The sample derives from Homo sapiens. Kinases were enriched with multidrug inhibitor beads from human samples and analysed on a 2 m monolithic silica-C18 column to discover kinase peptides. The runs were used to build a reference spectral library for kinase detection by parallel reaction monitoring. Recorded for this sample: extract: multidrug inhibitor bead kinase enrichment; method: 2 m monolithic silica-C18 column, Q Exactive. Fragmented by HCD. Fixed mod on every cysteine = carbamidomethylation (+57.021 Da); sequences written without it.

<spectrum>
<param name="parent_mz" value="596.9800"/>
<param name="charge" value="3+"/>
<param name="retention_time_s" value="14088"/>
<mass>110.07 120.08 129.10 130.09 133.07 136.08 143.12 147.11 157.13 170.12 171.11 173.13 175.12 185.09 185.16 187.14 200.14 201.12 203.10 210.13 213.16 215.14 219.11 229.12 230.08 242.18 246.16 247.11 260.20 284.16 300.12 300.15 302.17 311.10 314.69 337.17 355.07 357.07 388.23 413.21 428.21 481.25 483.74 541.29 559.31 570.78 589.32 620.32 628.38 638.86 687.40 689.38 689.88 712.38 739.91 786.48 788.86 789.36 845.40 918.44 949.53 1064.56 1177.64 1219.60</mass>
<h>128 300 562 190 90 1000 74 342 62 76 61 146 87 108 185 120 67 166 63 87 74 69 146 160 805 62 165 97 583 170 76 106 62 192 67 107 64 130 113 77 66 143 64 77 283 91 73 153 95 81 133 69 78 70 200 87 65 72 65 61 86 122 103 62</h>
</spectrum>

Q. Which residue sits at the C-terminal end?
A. Lysine [K].

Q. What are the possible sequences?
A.
* YM(+15.99)TTVIDYVKPSDLK (90%)

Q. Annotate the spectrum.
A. 136.08 = imm. Y; 260.20 = y2; 129.10 = y1-H2O; 147.11 = y1; 559.31 = y5; 739.91 = y13 2+; 311.10 = b2; 130.09 = y1-NH3; 284.16 = TTV-H2O internal; 687.40 = y6; 1064.56 = y9; 1177.64 = y10; 247.11 = b2-CH4SO; 786.48 = y7; 949.53 = y8; 638.86 = y11 2+; 689.88 = y12 2+ M+1; 541.29 = y5-H2O; 300.12 = PSD internal; 589.32 = y10 2+; 689.38 = y12 2+; 428.21 = KPSD internal; 302.17 = TTV internal; 242.18 = y2-H2O

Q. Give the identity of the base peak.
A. The peak at m/z 136.08 comes from imm. Y, that is, the immonium ion of tyrosine.

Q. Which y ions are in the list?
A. y1, y2, y5, y6, y7, y8, y9, y10, y11, y12 and y13.